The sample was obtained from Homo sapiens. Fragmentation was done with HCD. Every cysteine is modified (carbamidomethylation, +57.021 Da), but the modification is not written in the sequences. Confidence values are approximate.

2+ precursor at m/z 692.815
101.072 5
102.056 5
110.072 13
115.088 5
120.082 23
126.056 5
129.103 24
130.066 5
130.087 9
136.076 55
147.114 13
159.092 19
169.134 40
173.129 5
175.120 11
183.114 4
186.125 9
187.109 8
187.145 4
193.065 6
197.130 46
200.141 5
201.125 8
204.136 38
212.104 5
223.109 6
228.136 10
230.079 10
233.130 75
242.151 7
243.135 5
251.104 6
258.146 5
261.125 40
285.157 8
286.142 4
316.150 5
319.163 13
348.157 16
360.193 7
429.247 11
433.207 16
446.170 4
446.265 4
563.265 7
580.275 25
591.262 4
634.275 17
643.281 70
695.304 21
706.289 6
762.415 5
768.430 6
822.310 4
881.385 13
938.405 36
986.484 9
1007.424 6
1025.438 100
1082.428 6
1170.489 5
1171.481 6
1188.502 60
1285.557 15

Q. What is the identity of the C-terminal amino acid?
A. Lysine, symbol K.

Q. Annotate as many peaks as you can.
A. 147.114 [y1]; 204.136 [y2]; 319.163 [y3]; 433.207 [y4]; 580.275 [y5]; 695.304 [y6]; 348.157 [y6²⁺]; 881.385 [y7]; 938.405 [y8]; 1025.438 [y9]; 1188.502 [y10]; 1285.557 [y11]; 643.281 [y11²⁺]; 197.130 [b2]; 360.193 [b3]; 129.103 [y1-H2O]; 130.087 [y1-NH3]; 186.125 [y2-H2O]; 187.109 [y2-NH3]; 1007.424 [y9-H2O]; 1170.489 [y10-H2O]; 1171.481 [y10-NH3]; 634.275 [y11-H2O²⁺]; 169.134 [a2]; 223.109 [int YS-CO]; 230.079 [int ND]; 233.130 [int PY-CO]; 251.104 [int YS]; 261.125 [int PY]; 446.170 [int SGWD]; 591.262 [int PYSGW]; 706.289 [int PYSGWD]; 120.082 [imm(F)]; 136.076 [imm(Y)]; 159.092 [imm(W)]

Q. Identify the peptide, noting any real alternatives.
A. VPYSGWDFNDGK (confident, 99%)